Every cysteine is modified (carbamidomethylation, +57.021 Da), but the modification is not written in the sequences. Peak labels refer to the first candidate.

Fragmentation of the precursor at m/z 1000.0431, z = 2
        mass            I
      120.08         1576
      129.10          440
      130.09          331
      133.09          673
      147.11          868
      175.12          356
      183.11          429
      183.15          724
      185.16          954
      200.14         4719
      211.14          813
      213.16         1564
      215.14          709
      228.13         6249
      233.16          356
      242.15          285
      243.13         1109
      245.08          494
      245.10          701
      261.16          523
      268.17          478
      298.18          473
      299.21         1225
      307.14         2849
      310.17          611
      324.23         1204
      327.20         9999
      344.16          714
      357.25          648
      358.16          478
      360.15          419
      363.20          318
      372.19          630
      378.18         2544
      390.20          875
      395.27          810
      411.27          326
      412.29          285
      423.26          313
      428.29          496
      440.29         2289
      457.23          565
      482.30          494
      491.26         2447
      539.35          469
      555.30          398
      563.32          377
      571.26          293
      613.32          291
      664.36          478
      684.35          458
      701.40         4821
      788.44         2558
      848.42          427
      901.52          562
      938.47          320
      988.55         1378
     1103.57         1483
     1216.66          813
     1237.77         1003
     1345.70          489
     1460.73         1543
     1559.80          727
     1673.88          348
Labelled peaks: 129.10 = y1-H2O, 130.09 = y1-NH3, 147.11 = y1, 183.15 = PI-CO internal, 185.16 = LV-CO internal, 200.14 = a2, 211.14 = PI internal, 213.16 = LV internal, 215.14 = EL-CO internal, 228.13 = b2, 243.13 = EL internal, 245.08 = DE internal, 298.18 = LSP internal, 299.21 = a3, 307.14 = y2, 310.17 = b3-NH3, 324.23 = PIL internal, 327.20 = b3, 358.16 = DEL internal, 378.18 = y3, 395.27 = PILA internal, 423.26 = b4-NH3, 440.29 = b4, 457.23 = LVDE internal, 491.26 = y4, 539.35 = b5, 555.30 = PILAC internal, 701.40 = y6, 788.44 = y7, 901.52 = y8, 988.55 = y9, 1103.57 = y10, 1216.66 = y11, 1345.70 = y12, 1460.73 = y13, 1559.80 = y14
Likeliest peptide: NLVLVDELDSLSPILACK (prob. 99%)
Formula: C88H151N21O29S; Precursor error: +0.5 ppm; Bond coverage: 15 of 17; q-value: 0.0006; Neutral mass: 1998.072 Da

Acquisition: Organisms in this study: Spodoptera frugiperda and Trichoplusia ni. Conditions of this sample: strain: Sf21; material: cells; extract: tryptic peptides, high pH reversed-phase prefractionated; method: MaxQuant Andromeda peak list, HCD FTMS. Peptides were generated by digestion with trypsin. Multiply charged fragments may be listed at their singly charged m/z, since the data were charge-deconvoluted.